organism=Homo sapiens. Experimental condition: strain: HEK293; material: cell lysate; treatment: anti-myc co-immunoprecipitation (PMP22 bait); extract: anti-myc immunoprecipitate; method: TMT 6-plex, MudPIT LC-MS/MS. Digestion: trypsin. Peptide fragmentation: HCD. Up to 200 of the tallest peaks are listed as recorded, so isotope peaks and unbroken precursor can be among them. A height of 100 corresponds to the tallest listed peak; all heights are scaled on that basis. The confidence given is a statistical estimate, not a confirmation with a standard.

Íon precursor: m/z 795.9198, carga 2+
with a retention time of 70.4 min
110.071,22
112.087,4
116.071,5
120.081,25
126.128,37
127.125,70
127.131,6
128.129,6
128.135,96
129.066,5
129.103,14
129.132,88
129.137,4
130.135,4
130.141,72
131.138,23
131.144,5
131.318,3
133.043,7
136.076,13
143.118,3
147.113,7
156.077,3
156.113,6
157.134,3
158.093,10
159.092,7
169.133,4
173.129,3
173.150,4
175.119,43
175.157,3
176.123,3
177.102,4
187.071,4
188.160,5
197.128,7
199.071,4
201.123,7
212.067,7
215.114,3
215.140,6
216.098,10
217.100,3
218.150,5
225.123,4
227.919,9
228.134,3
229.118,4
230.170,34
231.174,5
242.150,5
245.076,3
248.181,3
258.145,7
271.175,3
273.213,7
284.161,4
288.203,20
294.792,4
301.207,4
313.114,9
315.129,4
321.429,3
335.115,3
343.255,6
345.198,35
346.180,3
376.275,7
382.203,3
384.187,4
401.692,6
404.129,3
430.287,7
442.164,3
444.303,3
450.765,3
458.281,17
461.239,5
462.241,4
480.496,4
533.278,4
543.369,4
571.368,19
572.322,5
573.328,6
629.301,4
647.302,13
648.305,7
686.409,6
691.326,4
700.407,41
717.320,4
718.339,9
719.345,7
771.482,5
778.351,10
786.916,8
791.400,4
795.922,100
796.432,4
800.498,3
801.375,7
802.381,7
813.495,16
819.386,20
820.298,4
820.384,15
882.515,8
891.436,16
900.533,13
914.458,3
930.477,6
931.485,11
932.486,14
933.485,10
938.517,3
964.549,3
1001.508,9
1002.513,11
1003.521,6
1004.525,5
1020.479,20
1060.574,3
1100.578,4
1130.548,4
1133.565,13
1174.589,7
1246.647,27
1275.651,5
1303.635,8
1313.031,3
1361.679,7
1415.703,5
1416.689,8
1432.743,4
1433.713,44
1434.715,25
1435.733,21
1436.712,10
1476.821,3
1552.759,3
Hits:
* [TMT6plex]-DLLELSC[Carbamidomethyl]NELR (high, 99%)
Modified residues: a TMT 6/10/11-plex tag on the N-terminus and carbamidomethylation on C7
Mass error: -2.2 ppm
Intensity explained: 57%
Bond coverage: 9 of 10
Protein match: Cytospin-B (SPECC1, Q5M775)
Protein positions: 592-602
Annotated peaks: 112.09 (imm R-NH3), 126.13 (reporter ion), 127.13 (reporter ion), 127.13 (reporter ion), 128.13 (reporter ion), 128.14 (reporter ion), 129.13 (reporter ion), 129.14 (reporter ion), 130.14 (reporter ion), 130.14 (reporter ion), 131.14 (reporter ion), 131.14 (reporter ion), 133.04 (imm C(cam)), 158.09 (y1-NH3), 175.12 (y1), 176.12 (y1 M+1), 230.17 (intact tag), 231.17 (intact tag M+1), 271.18 (y2-NH3), 288.20 (y2), 345.20 (b1), 430.29 (a2), 458.28 (b2), 543.37 (a3), 571.37 (b3), 691.33 (y5), 700.41 (b4), 778.35 (y6), 786.92 (parent-H2O^2+), 795.92 (parent^2+), 813.50 (b5), 882.52 (b6-H2O), 891.44 (y7), 900.53 (b6), 1020.48 (y8), 1133.57 (y9), 1174.59 (b8), 1246.65 (y10), 1275.65 (a9), 1303.64 (b9)